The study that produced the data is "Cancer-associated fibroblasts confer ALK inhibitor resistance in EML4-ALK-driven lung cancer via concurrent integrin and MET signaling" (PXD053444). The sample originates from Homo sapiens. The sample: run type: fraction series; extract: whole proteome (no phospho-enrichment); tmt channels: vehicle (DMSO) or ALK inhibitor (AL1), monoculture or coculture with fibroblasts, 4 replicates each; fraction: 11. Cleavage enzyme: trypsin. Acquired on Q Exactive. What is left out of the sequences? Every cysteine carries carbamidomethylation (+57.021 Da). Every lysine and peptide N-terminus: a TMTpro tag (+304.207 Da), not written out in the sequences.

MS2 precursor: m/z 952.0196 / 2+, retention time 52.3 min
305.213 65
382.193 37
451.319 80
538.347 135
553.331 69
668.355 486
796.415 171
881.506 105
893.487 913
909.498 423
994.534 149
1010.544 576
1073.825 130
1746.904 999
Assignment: TFDQLTPEESK
P(correct): 99%
PTMs: only the fixed ones
Chemical formula: C72[13C]14H137N15[15N]4O28
Explained intensity: 73%
Bonds covered: 7 of 10
Protein match: Calumenin (CALU, O43852)
Assigned peaks: 305.213 -> whole tag, 451.319 -> y1, 538.347 -> y2, 553.331 -> b2, 668.355 -> b3, 796.415 -> b4, 881.506 -> a5, 893.487 -> y5, 909.498 -> b5, 994.534 -> y6, 1010.544 -> b6